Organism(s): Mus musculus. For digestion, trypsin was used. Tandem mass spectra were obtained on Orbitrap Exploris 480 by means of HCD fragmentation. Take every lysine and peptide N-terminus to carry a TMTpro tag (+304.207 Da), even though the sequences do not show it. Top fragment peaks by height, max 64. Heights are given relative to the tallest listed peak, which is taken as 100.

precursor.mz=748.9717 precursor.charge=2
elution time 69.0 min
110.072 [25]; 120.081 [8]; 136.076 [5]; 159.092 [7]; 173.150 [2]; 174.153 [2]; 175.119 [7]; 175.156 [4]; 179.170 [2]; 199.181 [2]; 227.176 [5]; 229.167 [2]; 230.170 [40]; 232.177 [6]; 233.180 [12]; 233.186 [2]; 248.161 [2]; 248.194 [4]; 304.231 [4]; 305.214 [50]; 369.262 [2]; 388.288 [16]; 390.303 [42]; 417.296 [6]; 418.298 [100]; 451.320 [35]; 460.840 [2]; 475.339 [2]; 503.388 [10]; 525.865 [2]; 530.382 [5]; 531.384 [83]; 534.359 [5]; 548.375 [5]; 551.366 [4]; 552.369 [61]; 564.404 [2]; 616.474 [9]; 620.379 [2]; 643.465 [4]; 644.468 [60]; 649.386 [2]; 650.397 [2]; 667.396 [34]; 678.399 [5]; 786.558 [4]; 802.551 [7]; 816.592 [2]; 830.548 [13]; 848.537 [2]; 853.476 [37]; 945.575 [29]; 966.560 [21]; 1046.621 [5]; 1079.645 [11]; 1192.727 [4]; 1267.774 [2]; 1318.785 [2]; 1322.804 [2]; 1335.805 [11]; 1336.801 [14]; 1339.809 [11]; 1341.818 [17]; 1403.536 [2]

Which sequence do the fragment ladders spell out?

The precursor ion at m/z 748.9717 carries charge 2+, so its neutral mass is 1495.929 Da.

We read the y series from the C-terminus, starting from water plus a proton (19.018):
y1 451.320: +432.302 = K(+304.21)
y2 552.369: +101.049 = T
y3 667.396: +115.027 = D
y4 853.476: +186.080 = W
y5 966.560: +113.084 = L/I
y6 1079.645: +113.085 = L/I
Delta mass, final y ion to intact peptide (MH+): 417.29 = L/I with the terminal +304.21

Take a proton (1.007) as the start and read the b series from the N-terminus:
b1 418.298: +417.291 = L/I with the terminal +304.21
b2 531.384: +113.086 = L/I
b3 644.468: +113.084 = L/I
b4 830.548: +186.080 = W
b5 945.575: +115.027 = D
b6 1046.621: +101.046 = T
Last b -> MH+ - H2O (whole peptide): 432.30 = K(+304.21)

The peptide in the match is LLLWDTK, at 1495.926 Da by calculation. Caveat: nothing in these steps tells L from I.

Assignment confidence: 0.99
Peak annotations: b1 418.298 | b2 531.384 | y2 552.369 | b3 644.468 | intact tag 305.214 | a1 390.303 | y4 853.476 | y1 451.320 | y3 667.396 | b5 945.575 | y5 966.560 | b4 830.548 | y6 1079.645 | a2 503.388 | a3 616.474 | a4 802.551 | imm W 159.092 | b6 1046.621 | y2-18 534.359 | int LL 227.176 | y3-18 649.386 | int LL-28 199.181